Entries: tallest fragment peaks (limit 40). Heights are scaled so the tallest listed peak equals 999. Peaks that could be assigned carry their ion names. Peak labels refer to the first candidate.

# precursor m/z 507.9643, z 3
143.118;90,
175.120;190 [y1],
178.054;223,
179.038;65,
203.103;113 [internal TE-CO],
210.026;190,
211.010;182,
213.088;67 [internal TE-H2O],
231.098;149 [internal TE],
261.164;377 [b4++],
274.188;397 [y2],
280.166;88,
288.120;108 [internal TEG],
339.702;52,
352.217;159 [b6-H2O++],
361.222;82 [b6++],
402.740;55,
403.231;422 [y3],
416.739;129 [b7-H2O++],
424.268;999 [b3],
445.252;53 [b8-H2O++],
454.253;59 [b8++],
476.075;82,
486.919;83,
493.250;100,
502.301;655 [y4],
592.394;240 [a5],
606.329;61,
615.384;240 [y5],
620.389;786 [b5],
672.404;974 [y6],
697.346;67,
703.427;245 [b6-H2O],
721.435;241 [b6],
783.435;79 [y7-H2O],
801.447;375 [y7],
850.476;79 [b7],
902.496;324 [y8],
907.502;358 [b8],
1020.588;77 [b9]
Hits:
1. [Carbamidomethyl]-RPLPVTEGLVEVR [70%]

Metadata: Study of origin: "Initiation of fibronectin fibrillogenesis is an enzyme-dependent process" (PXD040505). Organism: Homo sapiens. The protease used was trypsin. Fragmentation mode: HCD.